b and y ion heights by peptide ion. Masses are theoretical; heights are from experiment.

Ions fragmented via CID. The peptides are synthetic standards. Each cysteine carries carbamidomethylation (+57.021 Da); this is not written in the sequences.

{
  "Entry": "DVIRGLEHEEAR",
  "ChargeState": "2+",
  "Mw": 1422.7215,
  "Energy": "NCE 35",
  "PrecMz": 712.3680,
  "MZ": [215.103,246.156,328.187,375.199,392.222,442.217,460.751,470.728,484.288,504.241,525.272,541.309,548.778,589.794,605.320,625.312,641.300,654.855,770.343,783.436,883.427,920.495,940.448,1049.537,1096.549,1178.580,1209.633,1249.617,1308.702],
  "relInt": [1,17,2,8,1,1,2,2,7,3,6,1,2,9,5,7,28,100,4,24,3,7,22,11,1,29,1,6,1],
  "label": ["b(2)","y(2)","b(3)","y(3)","b(7)(2+)","y(7)(2+)","b(8)(2+)","y(8)(2+)","b(4)","y(4)","b(9)(2+)","b(5)","y(9)(2+)","b(10)(2+)","y(10)(2+)","b(11)(2+)","y(5)","y(11)(2+)","y(6)","b(7)","y(7)","b(8)","y(8)","b(9)","y(9)","b(10)","y(10)","b(11)","y(11)"]
}

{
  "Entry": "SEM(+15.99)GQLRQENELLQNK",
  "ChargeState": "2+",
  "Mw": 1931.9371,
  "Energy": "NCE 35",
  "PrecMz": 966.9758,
  "MZ": [364.117,389.214,421.139,494.259,502.298,538.245,549.197,558.288,595.267,615.382,636.339,662.281,692.881,716.330,744.425,756.910,772.872,818.383,858.468,858.939,923.460,946.441,987.511,1075.484,1115.569,1189.527,1271.670,1318.569,1384.754,1431.653,1544.737,1569.834,1672.796,1786.839],
  "relInt": [1,25,1,1,36,1,2,3,6,31,1,8,2,21,12,10,12,30,75,75,9,12,9,44,17,21,14,54,14,74,100,3,52,2],
  "label": ["b(3)","y(3)","b(4)","y(8)(2+)","y(4)","b(9)(2+)","b(5)","y(9)(2+)","b(10)(2+)","y(5)","y(10)(2+)","b(6)","y(11)(2+)","b(12)(2+)","y(6)","y(12)(2+)","b(13)(2+)","b(7)","y(7)","y(14)(2+)","y(15)(2+)","b(8)","y(8)","b(9)","y(9)","b(10)","y(10)","b(11)","y(11)","b(12)","b(13)","y(13)","b(14)","b(15)"]
}

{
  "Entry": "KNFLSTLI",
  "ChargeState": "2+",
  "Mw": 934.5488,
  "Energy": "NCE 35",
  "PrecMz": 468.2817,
  "MZ": [132.102,243.145,245.186,252.152,346.192,346.234,390.214,402.734,433.266,503.298,546.350,590.330,691.377,693.418,804.461,807.461],
  "relInt": [1,1,8,1,9,9,3,32,20,25,3,14,22,2,100,1],
  "label": ["y(1)","b(2)","y(2)","b(4)(2+)","b(6)(2+)","y(3)","b(3)","b(7)(2+)","y(4)","b(4)","y(5)","b(5)","b(6)","y(6)","b(7)","y(7)"]
}

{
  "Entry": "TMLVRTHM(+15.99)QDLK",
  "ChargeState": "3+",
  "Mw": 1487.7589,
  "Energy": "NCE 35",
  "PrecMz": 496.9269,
  "MZ": [147.113,188.116,233.095,252.145,260.197,301.178,325.663,346.180,351.702,375.224,394.192,420.231,444.716,445.248,493.749,503.282,522.766,557.778,572.301,601.349,615.292,628.843,650.318,671.834,694.363,702.397,787.377,839.456,888.424,986.491,1044.526,1229.577],
  "relInt": [1,1,6,1,25,1,1,2,1,1,1,2,1,1,1,1,3,1,16,1,100,92,2,2,6,1,1,1,1,1,1,1],
  "label": ["y(1)","y(3)(2+)","b(2)","y(4)(2+)","y(2)","b(5)(2+)","y(5)(2+)","b(3)","b(6)(2+)","y(3)","y(6)(2+)","b(7)(2+)","y(7)(2+)","b(4)","b(8)(2+)","y(4)","y(8)(2+)","b(9)(2+)","y(9)(2+)","b(5)","b(10)(2+)","y(10)(2+)","y(5)","b(11)(2+)","y(11)(2+)","b(6)","y(6)","b(7)","y(7)","b(8)","y(8)","b(10)"]
}

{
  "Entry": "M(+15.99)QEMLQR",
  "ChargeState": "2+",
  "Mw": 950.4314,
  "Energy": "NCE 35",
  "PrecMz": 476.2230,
  "MZ": [175.119,274.155,276.101,303.178,338.676,402.705,405.144,416.262,536.184,547.302,649.268,676.345,777.327,804.403],
  "relInt": [12,1,31,27,1,2,23,31,11,69,12,100,11,10],
  "label": ["y(1)","y(4)(2+)","b(2)","y(2)","y(5)(2+)","y(6)(2+)","b(3)","y(3)","b(4)","y(4)","b(5)","y(5)","b(6)","y(6)"]
}

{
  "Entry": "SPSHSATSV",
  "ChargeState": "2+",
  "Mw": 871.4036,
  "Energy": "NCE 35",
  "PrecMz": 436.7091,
  "MZ": [185.092,205.095,205.118,272.124,284.130,301.151,306.166,334.654,344.667,378.170,393.193,409.183,464.235,496.215,567.252,601.294,668.300,688.326,755.332,785.379],
  "relInt": [12,52,52,3,5,3,17,6,10,100,12,52,5,5,25,1,73,11,53,1],
  "label": ["b(2)","b(4)(2+)","y(2)","b(3)","b(6)(2+)","y(6)(2+)","y(3)","b(7)(2+)","y(7)(2+)","b(8)(2+)","y(8)(2+)","b(4)","y(5)","b(5)","b(6)","y(6)","b(7)","y(7)","b(8)","y(8)"]
}

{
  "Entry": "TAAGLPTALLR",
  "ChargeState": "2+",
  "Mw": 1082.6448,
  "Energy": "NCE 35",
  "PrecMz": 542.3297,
  "MZ": [173.092,175.119,244.129,287.190,288.203,301.151,335.716,392.258,401.287,414.235,420.769,456.287,472.324,491.806,511.287,573.372,612.335,670.425,683.372,783.509,796.456,840.530,909.540,911.567,982.604],
  "relInt": [3,4,3,1,3,2,4,1,1,42,1,9,1,1,1,1,1,100,1,4,2,10,2,14,1],
  "label": ["b(2)","y(1)","b(3)","y(5)(2+)","y(2)","b(4)","y(6)(2+)","y(7)(2+)","y(3)","b(5)","y(8)(2+)","y(9)(2+)","y(4)","y(10)(2+)","b(6)","y(5)","b(7)","y(6)","b(8)","y(7)","b(9)","y(8)","b(10)","y(9)","y(10)"]
}

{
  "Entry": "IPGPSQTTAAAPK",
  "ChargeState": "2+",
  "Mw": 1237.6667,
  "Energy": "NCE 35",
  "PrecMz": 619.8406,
  "MZ": [211.144,244.166,268.166,279.666,315.203,330.190,365.218,386.240,394.219,437.735,452.250,457.277,486.261,514.772,558.325,563.299,580.309,659.372,681.357,782.404,787.431,853.441,874.463,924.479,971.516,995.516,1028.537,1092.568,1125.590],
  "relInt": [1,9,1,1,2,1,1,1,1,1,1,1,8,9,2,100,1,5,1,1,2,1,2,3,3,15,10,1,1],
  "label": ["b(2)","y(2)","b(3)","y(6)(2+)","y(3)","y(7)(2+)","b(4)","y(4)","y(8)(2+)","y(9)(2+)","b(5)","y(5)","y(10)(2+)","y(11)(2+)","y(6)","y(12)(2+)","b(6)","y(7)","b(7)","b(8)","y(8)","b(9)","y(9)","b(10)","y(10)","b(11)","y(11)","b(12)","y(12)"]
}

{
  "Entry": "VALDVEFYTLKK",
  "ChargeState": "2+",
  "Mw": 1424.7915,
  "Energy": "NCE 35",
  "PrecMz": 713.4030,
  "MZ": [275.208,284.197,388.292,399.224,400.239,489.340,498.292,514.295,571.808,627.335,628.350,640.350,652.403,663.869,774.403,799.471,928.514,937.467,1027.582,1038.514,1142.609,1151.598,1255.693,1279.693,1326.730],
  "relInt": [4,3,3,15,3,11,4,16,17,5,100,1,16,47,3,35,59,3,32,2,34,3,16,1,2],
  "label": ["y(2)","b(3)","y(3)","b(4)","y(6)(2+)","y(4)","b(5)","y(8)(2+)","y(9)(2+)","b(6)","y(10)(2+)","b(11)(2+)","y(5)","y(11)(2+)","b(7)","y(6)","y(7)","b(8)","y(8)","b(9)","y(9)","b(10)","y(10)","b(11)","y(11)"]
}